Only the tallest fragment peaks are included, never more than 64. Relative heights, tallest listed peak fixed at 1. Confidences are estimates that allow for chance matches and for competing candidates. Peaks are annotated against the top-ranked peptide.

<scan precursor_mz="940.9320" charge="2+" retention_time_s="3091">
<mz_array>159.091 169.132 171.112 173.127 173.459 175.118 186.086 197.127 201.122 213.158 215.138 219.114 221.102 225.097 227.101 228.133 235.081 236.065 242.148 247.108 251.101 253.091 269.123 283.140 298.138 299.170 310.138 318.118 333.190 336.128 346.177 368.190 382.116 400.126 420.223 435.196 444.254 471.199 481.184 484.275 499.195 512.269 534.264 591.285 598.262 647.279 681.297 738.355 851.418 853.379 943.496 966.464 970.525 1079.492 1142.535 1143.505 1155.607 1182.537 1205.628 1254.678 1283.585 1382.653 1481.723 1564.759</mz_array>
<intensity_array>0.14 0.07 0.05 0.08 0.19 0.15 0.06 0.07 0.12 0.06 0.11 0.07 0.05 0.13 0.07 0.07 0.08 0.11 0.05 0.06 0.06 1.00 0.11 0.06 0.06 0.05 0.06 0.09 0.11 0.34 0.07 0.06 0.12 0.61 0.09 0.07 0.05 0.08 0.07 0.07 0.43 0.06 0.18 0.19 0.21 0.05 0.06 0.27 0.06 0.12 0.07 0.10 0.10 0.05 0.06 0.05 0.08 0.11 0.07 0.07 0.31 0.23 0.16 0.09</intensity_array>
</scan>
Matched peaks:
imm. W: 159.091
int VT-CO: 173.127
int VT: 201.122
int M[Oxidation]V-CO: 219.114
a2: 225.097
b2-H2O: 235.081
int M[Oxidation]V: 247.108
b2: 253.091
y2: 333.190
b3-CH4SO: 336.128
int M[Oxidation]VV: 346.177
b3-H2O: 382.116
b3: 400.126
y3: 420.223
b4-CH4SO: 435.196
a4: 471.199
b4-H2O: 481.184
b4: 499.195
y4: 534.264
y5: 591.285
b5: 598.262
b6-H2O: 681.297
y6: 738.355
y7: 853.379
y8: 966.464
b10-CH4SO: 1079.492
y10: 1182.537
y11: 1283.585
y12: 1382.653
y13: 1481.723
y14-CH4SO: 1564.759
Candidates, best first:
* DHM[Oxidation]VVTSELDFGNSWK: near certain
Mods: oxidation on M3
Mass error: +4.5 ppm
Bonds covered: 12 of 15
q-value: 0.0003
Measured neutral mass: 1879.849 Da

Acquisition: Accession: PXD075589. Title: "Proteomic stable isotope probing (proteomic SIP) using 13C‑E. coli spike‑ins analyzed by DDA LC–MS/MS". Benchmarking of proteomic stable isotope probing: peptides from E. coli grown with defined 13C enrichment (2%, 5%, 50%) were spiked into mouse fecal microbiome peptides at 10:1 or 100:1 ratios, in triplicate. The aim was to assess detection and atom% quantification of labeled peptides in a complex community background. Experimental condition: organism: mouse gut microbiome with Escherichia coli spike-in; material: feces peptides spiked with E. coli peptides; treatment: 13C-labeled E. coli peptide spike-in; dose: 50 atom% 13C. Peptides were produced with trypsin as the protease. The fragmentation method was HCD, and the measurements were made on Orbitrap Fusion.